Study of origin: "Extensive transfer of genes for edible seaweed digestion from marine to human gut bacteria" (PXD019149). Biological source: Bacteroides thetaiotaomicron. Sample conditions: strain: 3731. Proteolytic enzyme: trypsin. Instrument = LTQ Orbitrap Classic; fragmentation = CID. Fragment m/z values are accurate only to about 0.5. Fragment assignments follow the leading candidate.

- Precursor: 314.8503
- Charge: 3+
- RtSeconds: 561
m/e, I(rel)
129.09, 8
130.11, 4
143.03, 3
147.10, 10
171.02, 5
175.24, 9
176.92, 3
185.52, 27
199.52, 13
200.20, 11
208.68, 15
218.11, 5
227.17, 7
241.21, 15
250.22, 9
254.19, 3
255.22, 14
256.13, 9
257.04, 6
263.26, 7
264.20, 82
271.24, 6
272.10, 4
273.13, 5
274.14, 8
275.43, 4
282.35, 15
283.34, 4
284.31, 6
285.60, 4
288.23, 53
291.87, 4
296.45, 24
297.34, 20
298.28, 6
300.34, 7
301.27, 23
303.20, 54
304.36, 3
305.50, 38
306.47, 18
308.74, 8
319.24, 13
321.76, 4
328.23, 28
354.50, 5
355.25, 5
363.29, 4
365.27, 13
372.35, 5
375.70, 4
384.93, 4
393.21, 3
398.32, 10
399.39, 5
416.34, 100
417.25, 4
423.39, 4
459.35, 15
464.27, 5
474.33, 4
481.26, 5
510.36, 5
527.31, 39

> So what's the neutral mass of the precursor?
Subtract 1.00728 from the m/z and multiply the result by 3: 941.529 Da.

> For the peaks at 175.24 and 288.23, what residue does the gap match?
The interval measures 112.99 and matches leucine or isoleucine (L/I), residue mass 113.08.

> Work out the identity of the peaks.
y1 +R	175.24
y2 +L	288.23
y3 +Q	416.34
y3++	208.68
y5++ +PE	321.76
b2 +KA	200.20
b3 +T	301.27
b4 +P	398.32
b5 +E	527.31
b5++	264.20
b6++ +Q	328.23
b5-H2O++	255.22
b6-H2O++	319.24
y3 isotope	417.25

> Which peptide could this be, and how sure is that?
KATPEQLR
P(correct): 99%

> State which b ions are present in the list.
b2, b3, b4, b5 and b6.

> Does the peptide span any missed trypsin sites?
Number missed: 1, directly after K1.